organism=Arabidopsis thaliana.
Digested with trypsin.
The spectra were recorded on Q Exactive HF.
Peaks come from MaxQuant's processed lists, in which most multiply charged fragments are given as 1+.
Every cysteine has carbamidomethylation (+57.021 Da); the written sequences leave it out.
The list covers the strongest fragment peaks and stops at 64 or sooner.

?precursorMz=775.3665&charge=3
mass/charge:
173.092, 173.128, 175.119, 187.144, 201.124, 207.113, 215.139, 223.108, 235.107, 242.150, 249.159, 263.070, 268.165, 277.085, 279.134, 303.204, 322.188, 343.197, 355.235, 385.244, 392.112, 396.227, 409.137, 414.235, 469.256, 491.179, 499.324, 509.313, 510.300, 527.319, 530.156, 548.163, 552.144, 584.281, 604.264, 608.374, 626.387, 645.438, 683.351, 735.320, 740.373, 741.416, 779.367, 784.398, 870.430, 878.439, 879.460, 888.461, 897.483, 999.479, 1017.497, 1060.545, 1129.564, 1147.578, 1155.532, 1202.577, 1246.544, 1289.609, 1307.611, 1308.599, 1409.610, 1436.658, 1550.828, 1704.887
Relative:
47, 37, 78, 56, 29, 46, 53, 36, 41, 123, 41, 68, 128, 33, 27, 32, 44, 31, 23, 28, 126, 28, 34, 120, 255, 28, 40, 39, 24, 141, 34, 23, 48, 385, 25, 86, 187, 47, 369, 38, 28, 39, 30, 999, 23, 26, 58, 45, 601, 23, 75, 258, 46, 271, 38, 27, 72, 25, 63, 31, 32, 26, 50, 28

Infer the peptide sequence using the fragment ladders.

The precursor is at m/z 775.3665, its charge is 3+, and its neutral mass is 2323.078 Da.

Reading from the C-terminal end, the y series starts at water plus a proton (19.018):
y1 175.119: +156.101 = R
y2 322.188: +147.069 = F
y3 469.256: +147.068 = F
y4 584.281: +115.025 = D
y5 683.351: +99.070 = V
y6 784.398: +101.047 = T
y7 897.483: +113.085 = L/I
y8 1060.545: +163.062 = Y
y9 1147.578: +87.033 = S
y10 1307.611: +160.033 = C(+57.02)
y11 1436.658: +129.047 = E
MH+ - last y ion: 887.43 = residues left unassigned

The b series goes from the N-terminus, and its starting value is a proton (1.007):
b2 173.092: +172.085 = perhaps A + T (order unknown)
b4 414.235: +241.143 = perhaps L/I + Q (order unknown)
b5 527.319: +113.084 = L/I
b6 626.387: +99.068 = V
b7 741.416: +115.029 = D
b9 1017.497: +276.081 = perhaps E + M(+15.99) (order unknown)

Joining the ladders at b 741.416 and y 1436.658: 147.02 = M(+15.99)

That gives <gap 172.085><gap 241.143>LVDM(ox)ECSYLTVDFFR; these steps do not settle the rest. L stands for leucine or isoleucine, which have the same mass.

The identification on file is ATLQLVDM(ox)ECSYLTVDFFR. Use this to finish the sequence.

172.085: AT, 172.085 by calculation
241.143: LQ, 241.143 by calculation
Total: 2323.086 Da calculated, 2323.078 Da from the precursor.

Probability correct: 0.99
Identified fragments: [(175.119, "y1"), (322.188, "y2"), (469.256, "y3"), (584.281, "y4"), (683.351, "y5"), (784.398, "y6"), (897.483, "y7"), (1060.545, "y8"), (1147.578, "y9"), (1307.611, "y10"), (1436.658, "y11"), (173.092, "b2"), (414.235, "b4"), (527.319, "b5"), (626.387, "b6"), (741.416, "b7"), (1017.497, "b9"), (1129.564, "y9-H2O"), (1289.609, "y10-H2O"), (268.165, "b3-H2O"), (396.227, "b4-H2O"), (509.313, "b5-H2O"), (608.374, "b6-H2O"), (999.479, "b9-H2O"), (1246.544, "b11-H2O"), (1409.610, "b12-H2O"), (499.324, "a5"), (173.128, "int TV-CO"), (187.144, "int TL-CO"), (201.124, "int TV"), (215.139, "int TL"), (242.150, "int LQ"), (263.070, "int DM(ox)"), (277.085, "int M(ox)E"), (343.197, "int TLQ"), (355.235, "int LQL"), (392.112, "int DM(ox)E"), (491.179, "int VDM(ox)E"), (552.144, "int DM(ox)EC")]